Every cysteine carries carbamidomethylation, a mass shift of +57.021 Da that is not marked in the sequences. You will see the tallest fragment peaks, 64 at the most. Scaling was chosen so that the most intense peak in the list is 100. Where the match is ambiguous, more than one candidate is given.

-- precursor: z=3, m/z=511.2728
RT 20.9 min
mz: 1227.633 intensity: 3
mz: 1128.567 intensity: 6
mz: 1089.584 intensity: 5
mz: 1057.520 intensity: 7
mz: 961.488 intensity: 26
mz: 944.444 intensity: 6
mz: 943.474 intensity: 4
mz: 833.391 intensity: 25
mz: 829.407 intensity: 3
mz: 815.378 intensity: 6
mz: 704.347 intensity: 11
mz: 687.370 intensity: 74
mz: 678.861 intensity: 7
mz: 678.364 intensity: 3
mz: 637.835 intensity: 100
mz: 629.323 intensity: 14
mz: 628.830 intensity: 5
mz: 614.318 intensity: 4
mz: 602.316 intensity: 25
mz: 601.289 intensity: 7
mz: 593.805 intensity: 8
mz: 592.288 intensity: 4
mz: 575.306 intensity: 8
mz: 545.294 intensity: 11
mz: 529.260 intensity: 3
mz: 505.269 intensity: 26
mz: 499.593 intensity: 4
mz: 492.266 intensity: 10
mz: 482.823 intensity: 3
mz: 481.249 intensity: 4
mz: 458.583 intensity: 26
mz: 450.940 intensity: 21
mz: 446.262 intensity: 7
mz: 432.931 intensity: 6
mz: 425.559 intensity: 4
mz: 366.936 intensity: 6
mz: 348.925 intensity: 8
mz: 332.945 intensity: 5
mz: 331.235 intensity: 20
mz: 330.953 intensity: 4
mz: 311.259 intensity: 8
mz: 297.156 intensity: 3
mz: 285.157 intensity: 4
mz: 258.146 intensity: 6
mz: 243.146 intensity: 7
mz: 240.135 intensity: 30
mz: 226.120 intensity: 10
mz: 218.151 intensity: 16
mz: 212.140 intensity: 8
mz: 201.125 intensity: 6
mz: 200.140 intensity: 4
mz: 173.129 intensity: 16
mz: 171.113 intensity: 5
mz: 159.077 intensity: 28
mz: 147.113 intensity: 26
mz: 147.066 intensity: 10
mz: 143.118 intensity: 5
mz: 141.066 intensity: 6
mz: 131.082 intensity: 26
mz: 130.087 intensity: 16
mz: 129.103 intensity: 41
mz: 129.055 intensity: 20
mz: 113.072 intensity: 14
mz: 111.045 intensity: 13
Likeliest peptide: GTVANKKEEEDLAK - very high, 99%
Protein match: Signal transducing adapter molecule 1 (STAM, Q92783)
Location: 165-178
Precursor neutral mass: 1530.797 Da
Residues the ladder does not order: none
Explained peaks: 129.103 [y1-H2O+]; 130.087 [y1-NH3+]; 131.082 [a2+]; 141.066 [b2-H2O+]; 143.118 [int. VA-CO]; 147.113 [y1+]; 159.077 [b2+]; 171.113 [int. VA]; 200.140 [y2-H2O+]; 201.125 [y2-NH3+]; 218.151 [y2+]; 240.135 [b3-H2O+]; 243.146 [int. NK]; 258.146 [b3+]; 285.157 [int. VAN]; 331.235 [y3+]; 425.559 [y11+++]; 446.262 [y4+]; 458.583 [y12+++]; 481.249 [y8++]; 492.266 [y13+++]; 505.269 [prec-H2O+++]; 545.294 [y9++]; 575.306 [y5+]; 592.288 [b11-H2O++]; 593.805 [y10-NH3++]; 601.289 [b11++]; 602.316 [y10++]; 628.830 [y11-H2O++]; 629.323 [y11-NH3++]; 637.835 [y11++]; 678.364 [y12-H2O++]; 678.861 [y12-NH3++]; 687.370 [y12++]; 704.347 [y6+]; 815.378 [y7-H2O+]; 833.391 [y7+]; 943.474 [y8-H2O+]; 961.488 [y8+]; 1089.584 [y9+]

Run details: In terms of species, the sample is from Homo sapiens. Fragmentation mode: HCD.